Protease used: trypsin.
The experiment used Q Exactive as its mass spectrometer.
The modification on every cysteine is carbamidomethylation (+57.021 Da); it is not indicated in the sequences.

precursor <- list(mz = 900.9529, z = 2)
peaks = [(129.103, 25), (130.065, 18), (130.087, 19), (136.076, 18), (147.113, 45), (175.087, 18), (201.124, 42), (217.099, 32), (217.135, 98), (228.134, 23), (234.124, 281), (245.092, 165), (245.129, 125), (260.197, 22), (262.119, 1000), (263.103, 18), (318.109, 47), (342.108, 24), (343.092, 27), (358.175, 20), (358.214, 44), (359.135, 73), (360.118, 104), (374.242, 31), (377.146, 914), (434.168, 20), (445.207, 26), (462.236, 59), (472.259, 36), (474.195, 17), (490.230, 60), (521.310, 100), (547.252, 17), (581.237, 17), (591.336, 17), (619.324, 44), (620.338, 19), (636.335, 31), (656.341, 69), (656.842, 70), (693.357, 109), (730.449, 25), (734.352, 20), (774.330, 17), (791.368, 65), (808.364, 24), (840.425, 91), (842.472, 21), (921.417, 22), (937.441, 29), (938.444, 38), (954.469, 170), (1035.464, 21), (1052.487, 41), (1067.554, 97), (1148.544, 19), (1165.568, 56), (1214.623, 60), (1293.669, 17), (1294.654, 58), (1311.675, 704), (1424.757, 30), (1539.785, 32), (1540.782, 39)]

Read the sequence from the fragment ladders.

The neutral mass of the precursor (m/z 900.9529, 2+) is 1799.891 Da.

y series | from C-terminus | start H2O + H+ (19.018):
y1 147.113: +128.095 = K
y2 260.197: +113.084 = L/I
y3 374.242: +114.045 = N
y4 521.310: +147.068 = F
y5 636.335: +115.025 = D
y6 693.357: +57.022 = G
y7 840.425: +147.068 = F
y8 954.469: +114.044 = N
y9 1067.554: +113.085 = L/I
y10 1214.623: +147.069 = F
y11 1311.675: +97.052 = P
y12 1424.757: +113.082 = L/I
y13 1539.785: +115.028 = D
From the final y ion to the whole peptide (MH+): 261.11 = a gap (could be F + N, in either order)

b ions read from the N-terminal end; the starting point is a proton (1.007):
b2 262.119: +261.112 = a gap (could be F + N, in either order)
b3 377.146: +115.027 = D
b4 490.230: +113.084 = L/I
b6 734.352: +244.122 = a gap (could be F + P, or L/I + M, in either order)
b? 1165.568: +431.216 = an unresolved gap

That gives (261.112 Da)DLPFLNFGDFNLK; these steps do not settle the rest. I and L are not distinguished.

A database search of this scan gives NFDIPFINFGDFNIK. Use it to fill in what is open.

261.112 Da is NF, whose residues add up to 261.111.
Total: 1799.888 Da calculated, 1799.891 Da from the precursor.

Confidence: 99%
Interpreted peaks: 147.113 (y1), 260.197 (y2), 374.242 (y3), 521.310 (y4), 636.335 (y5), 693.357 (y6), 840.425 (y7), 954.469 (y8), 1067.554 (y9), 1214.623 (y10), 1311.675 (y11), 656.341 (y11++), 1424.757 (y12), 1539.785 (y13), 262.119 (b2), 377.146 (b3), 490.230 (b4), 734.352 (b6), 1165.568 (b10), 129.103 (y1-H2O), 130.087 (y1-NH3), 937.441 (y8-NH3), 1293.669 (y11-H2O), 1294.654 (y11-NH3), 245.092 (b2-NH3), 359.135 (b3-H2O), 360.118 (b3-NH3), 1148.544 (b10-NH3), 234.124 (a2), 462.236 (a4), 217.135 (internal PF-CO), 228.134 (internal IN), 245.129 (internal PF), 263.103 (internal FD), 358.214 (internal IPF), 434.168 (internal NFGD), 472.259 (internal PFIN), 619.324 (internal PFINF), 620.338 (internal PFINF M+1), 656.842 (y11++ M+1), 1540.782 (y13 M+1)